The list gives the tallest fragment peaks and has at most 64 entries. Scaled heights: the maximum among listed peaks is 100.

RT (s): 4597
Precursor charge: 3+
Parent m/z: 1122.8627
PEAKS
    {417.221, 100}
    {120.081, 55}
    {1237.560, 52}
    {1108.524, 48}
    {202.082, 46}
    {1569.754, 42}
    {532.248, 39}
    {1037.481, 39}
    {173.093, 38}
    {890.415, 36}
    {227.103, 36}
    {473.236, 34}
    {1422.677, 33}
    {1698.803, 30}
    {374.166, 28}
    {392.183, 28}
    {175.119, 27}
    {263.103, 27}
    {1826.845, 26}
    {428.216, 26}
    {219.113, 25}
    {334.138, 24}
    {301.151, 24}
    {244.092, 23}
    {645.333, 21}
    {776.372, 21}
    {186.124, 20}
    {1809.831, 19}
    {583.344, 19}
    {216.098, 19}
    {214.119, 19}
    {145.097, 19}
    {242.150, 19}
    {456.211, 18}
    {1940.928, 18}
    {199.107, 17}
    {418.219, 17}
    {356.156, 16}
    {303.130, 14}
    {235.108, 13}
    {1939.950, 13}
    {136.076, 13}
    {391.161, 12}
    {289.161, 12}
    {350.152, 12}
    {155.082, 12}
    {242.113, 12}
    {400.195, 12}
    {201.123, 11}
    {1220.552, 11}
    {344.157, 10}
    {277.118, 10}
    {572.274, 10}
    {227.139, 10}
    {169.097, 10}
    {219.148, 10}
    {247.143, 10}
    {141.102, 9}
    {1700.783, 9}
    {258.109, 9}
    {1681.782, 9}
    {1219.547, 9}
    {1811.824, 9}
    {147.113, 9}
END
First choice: ATSNVFAMFDQSQIQEFK[Carbamidomethyl]EAFNMIDQNR, probability 90%
PTMs: carbamidomethylation on K18
Molecular formula: C146H220N40O48S2
Calculated monoisotopic mass: 3365.5445 Da
Precursor error: +6.5 ppm
Matched intensity: 81%
Cleavages seen: 18 of 27
Residues the ladder does not order: A1-T2, S3-N4, F6-Q13
Labelled peaks:
imm. F: 120.081
a2: 145.097
b2-18: 155.082
b2: 173.093
y1: 175.119
NV-28 internal: 186.124
SN internal: 202.082
NV internal: 214.119
QS internal: 216.098
FA internal: 219.113
VF-28 internal: 219.148
FD-28 internal: 235.108
b3-18: 242.113
QI internal: 242.150
DQ internal: 244.092
VF internal: 247.143
QE internal: 258.109
FD internal: 263.103
EF internal: 277.118
y2: 289.161
SNV internal: 301.151
TSN internal: 303.130
QSQ internal: 344.157
FAM internal: 350.152
b4-18: 356.156
b4: 374.166
FDQ internal: 391.161
y3-17: 400.195
y3: 417.221
b5-17: 456.211
b5: 473.236
y4: 532.248
y5: 645.333
y6: 776.372
y7: 890.415
y8: 1037.481
y9: 1108.524
y10-18: 1219.547
y10-17: 1220.552
y10: 1237.560
y11: 1422.677
y12: 1569.754
y13-17: 1681.782
y13: 1698.803
y14-17: 1809.831
y14: 1826.845
y15: 1939.950

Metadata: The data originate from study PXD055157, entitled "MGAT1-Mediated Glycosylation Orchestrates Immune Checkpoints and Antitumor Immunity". Organism of origin: Homo sapiens. Sample details: strain: MDA-MB-468; material: cell lysate; extract: anti-Flag immunopurification, on-bead digest. The proteins had been digested by trypsin. The instrument in this experiment was Q Exactive Plus; ions were fragmented by HCD.